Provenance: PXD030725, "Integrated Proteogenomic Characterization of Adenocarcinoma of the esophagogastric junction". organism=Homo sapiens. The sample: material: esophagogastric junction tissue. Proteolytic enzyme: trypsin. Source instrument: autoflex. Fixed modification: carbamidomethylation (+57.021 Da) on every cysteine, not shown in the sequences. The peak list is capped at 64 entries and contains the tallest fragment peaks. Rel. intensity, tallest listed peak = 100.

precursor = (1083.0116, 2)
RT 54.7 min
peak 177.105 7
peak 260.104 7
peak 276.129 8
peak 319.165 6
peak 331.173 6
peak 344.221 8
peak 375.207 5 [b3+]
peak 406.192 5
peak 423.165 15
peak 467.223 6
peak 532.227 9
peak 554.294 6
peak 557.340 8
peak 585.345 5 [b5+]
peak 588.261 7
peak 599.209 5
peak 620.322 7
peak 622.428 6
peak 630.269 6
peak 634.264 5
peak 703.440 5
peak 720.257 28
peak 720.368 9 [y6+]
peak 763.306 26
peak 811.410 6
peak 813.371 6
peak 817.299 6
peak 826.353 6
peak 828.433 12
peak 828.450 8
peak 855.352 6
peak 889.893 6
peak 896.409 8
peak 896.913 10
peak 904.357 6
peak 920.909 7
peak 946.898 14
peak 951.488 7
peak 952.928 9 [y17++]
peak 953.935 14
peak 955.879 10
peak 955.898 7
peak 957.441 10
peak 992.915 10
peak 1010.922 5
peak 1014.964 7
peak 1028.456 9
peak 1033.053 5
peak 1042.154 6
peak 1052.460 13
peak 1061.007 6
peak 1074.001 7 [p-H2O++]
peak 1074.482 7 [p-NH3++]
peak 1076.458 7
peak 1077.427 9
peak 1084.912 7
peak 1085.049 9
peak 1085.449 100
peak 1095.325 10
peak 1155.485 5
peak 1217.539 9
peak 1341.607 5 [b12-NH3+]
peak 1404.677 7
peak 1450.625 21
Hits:
1) FINPIQNGQCADSTMVDVR 0.60
Precursor neutral mass: 2164.009 Da